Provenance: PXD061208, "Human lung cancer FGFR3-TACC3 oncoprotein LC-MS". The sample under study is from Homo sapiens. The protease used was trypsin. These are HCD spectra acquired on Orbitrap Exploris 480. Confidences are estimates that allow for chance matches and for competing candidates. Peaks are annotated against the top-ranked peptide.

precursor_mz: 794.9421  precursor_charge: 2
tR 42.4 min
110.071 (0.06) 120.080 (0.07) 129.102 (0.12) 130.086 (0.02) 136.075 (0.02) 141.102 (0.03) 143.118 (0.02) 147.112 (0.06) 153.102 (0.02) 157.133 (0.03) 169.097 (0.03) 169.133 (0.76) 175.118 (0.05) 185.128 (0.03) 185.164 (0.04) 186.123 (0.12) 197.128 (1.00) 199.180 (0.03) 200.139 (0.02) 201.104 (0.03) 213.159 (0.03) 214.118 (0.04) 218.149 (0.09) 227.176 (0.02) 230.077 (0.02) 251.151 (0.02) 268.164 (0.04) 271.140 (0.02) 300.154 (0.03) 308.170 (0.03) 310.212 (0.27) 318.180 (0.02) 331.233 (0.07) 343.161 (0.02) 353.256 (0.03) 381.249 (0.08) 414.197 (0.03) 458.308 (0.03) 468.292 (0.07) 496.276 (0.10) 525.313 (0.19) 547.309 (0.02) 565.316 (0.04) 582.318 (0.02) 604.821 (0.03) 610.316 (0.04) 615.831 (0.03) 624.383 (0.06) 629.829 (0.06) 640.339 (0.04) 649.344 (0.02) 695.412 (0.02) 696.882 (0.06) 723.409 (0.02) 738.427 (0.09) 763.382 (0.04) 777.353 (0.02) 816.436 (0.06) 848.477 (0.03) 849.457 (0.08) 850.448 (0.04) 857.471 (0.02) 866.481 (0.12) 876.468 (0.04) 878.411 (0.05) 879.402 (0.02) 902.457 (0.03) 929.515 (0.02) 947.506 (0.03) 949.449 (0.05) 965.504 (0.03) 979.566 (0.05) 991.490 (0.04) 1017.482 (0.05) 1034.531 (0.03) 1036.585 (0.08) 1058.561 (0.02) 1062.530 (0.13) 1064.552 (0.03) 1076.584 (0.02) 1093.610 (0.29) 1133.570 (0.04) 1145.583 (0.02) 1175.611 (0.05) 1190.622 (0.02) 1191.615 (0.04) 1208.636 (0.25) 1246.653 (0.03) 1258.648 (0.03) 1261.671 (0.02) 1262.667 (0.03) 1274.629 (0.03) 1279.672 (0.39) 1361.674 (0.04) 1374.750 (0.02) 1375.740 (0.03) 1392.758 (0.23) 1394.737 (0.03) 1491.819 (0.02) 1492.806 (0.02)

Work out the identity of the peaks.
147.112	y1
218.149	y2
331.233	y3
468.292	y4
525.313	y5
624.383	y6
738.427	y7
866.481	y8
979.566	y9
1036.585	y10
1093.610	y11
547.309	y11++
1208.636	y12
604.821	y12++
1279.672	y13
640.339	y13++
1392.758	y14
696.882	y14++
1491.819	y15
197.128	b2
310.212	b3
381.249	b4
496.276	b5
610.316	b7
723.409	b8
965.504	b10
1258.648	b13
629.829	b13++
129.102	y1-H2O
130.086	y1-NH3
200.139	y2-H2O
849.457	y8-NH3
1076.584	y11-NH3
1190.622	y12-H2O
1191.615	y12-NH3
1261.671	y13-H2O
1374.750	y14-H2O
1375.740	y14-NH3
169.133	a2
353.256	a4
695.412	a8
157.133	internal-IA-CO
185.128	internal-IA
185.164	internal-VI-CO
186.123	internal-NV-CO
213.159	internal-VI
214.118	internal-NV
230.077	internal-DGG
251.151	internal-HI
271.140	internal-NVG
300.154	internal-IAD
308.170	internal-GHI
343.161	internal-DGGI
110.071	H immonium
1262.667	y13-H2O M+1

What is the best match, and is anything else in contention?
PVIADGGIQNVGHIAK, secure, 99%

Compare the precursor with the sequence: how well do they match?
The deviation from the calculated m/z of 794.9439 is -2.3 ppm.

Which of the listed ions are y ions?
y1, y2, y3, y4, y5, y6, y7, y8, y9, y10, y11, y12, y13, y14 and y15.

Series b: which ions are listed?
b2, b3, b4, b5, b7, b8, b10 and b13.

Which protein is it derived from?
Inosine-5'-monophosphate dehydrogenase 2 (IMPDH2, P12268), residues 360 to 375.